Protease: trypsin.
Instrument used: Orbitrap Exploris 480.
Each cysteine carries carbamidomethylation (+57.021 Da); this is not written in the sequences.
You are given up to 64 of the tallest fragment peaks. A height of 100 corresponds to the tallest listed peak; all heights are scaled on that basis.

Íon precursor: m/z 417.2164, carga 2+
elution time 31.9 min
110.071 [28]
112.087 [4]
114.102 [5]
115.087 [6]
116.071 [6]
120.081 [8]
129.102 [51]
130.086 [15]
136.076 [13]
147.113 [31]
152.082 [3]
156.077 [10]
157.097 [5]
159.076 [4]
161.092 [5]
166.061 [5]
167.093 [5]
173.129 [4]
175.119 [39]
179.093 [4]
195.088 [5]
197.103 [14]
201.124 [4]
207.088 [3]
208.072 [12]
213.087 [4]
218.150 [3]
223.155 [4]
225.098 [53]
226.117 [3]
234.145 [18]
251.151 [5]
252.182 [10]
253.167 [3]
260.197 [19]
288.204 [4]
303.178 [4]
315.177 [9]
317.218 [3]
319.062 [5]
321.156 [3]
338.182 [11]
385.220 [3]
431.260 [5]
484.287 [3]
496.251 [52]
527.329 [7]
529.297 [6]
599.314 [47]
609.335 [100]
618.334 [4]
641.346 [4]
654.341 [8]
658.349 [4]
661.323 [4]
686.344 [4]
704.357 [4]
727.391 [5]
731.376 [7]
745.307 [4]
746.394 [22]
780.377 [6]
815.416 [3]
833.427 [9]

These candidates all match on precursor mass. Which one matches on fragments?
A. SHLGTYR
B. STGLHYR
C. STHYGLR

Result: A, SHLGTYR. Per candidate, the matched b and y ions number 6 for A, 4 for B and 3 for C.

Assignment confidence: secure
Fragment assignments: 609.335 y5 | 225.098 b2 | 496.251 b5 | 175.119 y1 | 110.071 H immonium | 746.394 y6 | 197.103 a2 | 136.076 Y immonium | 338.182 b3 | 833.427 precursor | 251.151 int HL | 112.087 R-NH3 immonium | 159.076 int GT | 223.155 int HL-CO | 321.156 y2-NH3 | 207.088 b2-H2O